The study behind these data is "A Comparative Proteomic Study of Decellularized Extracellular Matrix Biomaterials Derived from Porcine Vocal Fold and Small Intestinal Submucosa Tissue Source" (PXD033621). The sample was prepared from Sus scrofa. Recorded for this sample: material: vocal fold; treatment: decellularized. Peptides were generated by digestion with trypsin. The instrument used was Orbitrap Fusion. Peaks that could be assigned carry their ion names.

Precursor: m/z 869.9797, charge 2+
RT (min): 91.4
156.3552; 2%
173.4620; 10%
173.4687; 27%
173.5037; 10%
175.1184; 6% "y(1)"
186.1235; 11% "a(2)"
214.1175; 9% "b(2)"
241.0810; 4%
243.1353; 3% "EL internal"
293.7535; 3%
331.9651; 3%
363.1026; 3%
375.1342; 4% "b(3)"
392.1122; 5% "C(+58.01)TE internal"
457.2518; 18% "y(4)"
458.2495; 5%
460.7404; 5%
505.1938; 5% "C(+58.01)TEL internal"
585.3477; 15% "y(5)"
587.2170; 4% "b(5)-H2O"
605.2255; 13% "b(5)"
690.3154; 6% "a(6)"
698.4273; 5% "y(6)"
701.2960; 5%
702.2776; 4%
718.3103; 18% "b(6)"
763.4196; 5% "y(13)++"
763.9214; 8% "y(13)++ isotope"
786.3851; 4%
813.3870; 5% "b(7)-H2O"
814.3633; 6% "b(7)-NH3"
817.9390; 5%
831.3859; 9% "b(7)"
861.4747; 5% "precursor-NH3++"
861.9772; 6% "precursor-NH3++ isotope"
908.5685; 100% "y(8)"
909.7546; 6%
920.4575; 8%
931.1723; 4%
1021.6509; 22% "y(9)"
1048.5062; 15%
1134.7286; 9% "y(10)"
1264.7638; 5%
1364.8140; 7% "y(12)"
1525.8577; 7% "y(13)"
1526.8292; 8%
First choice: NVC(+58.01)TELLPLIKPQGR
Chance of being right: 0.99
Monoisotopic mass: 1737.9447 Da
Bond coverage: 9 of 14
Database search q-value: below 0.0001
Stretches of unproven order: N1-V2, T4-E5, P8-L9, P12-G14